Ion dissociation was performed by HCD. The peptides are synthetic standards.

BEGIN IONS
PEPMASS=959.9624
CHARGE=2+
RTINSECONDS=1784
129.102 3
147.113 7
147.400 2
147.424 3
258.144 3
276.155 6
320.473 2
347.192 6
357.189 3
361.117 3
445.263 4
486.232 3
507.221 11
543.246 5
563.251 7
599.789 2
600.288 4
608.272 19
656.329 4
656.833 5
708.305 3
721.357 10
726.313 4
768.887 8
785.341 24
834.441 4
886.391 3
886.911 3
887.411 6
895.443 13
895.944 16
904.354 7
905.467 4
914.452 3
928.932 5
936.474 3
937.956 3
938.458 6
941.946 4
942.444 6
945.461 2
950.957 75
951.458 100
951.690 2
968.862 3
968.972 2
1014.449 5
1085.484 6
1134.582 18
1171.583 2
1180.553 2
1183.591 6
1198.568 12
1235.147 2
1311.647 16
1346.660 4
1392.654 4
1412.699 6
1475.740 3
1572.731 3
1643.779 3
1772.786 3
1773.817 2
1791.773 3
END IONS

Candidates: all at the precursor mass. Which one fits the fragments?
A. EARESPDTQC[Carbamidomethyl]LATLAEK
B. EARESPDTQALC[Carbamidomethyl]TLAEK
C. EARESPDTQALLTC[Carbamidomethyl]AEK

C (EARESPDTQALLTC[Carbamidomethyl]AEK). Per candidate, the matched b and y ions number 16 for A, 22 for B and 26 for C.

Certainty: 99%
Annotation: {"129.102": "y1-H2O", "147.113": "y1", "258.144": "y2-H2O", "276.155": "y2", "347.192": "y3", "357.189": "b3", "361.117": "C[Carbamidomethyl]AE internal", "486.232": "b4", "507.221": "y4", "543.246": "b10^2", "599.789": "b11^2", "608.272": "y5", "656.329": "b12^2", "656.833": "b12^2 13C", "721.357": "y6", "785.341": "b7", "834.441": "y7", "886.391": "b8", "886.911": "b16^2", "887.411": "b16^2 13C", "895.443": "y16^2", "895.944": "y16^2 13C", "905.467": "y8", "950.957": "precursor-H2O^2", "951.458": "precursor-H2O^2 13C", "1014.449": "b9", "1085.484": "b10", "1134.582": "y10", "1180.553": "b11-H2O", "1198.568": "b11", "1311.647": "b12", "1346.660": "y12", "1412.699": "b13", "1572.731": "b14", "1643.779": "b15"}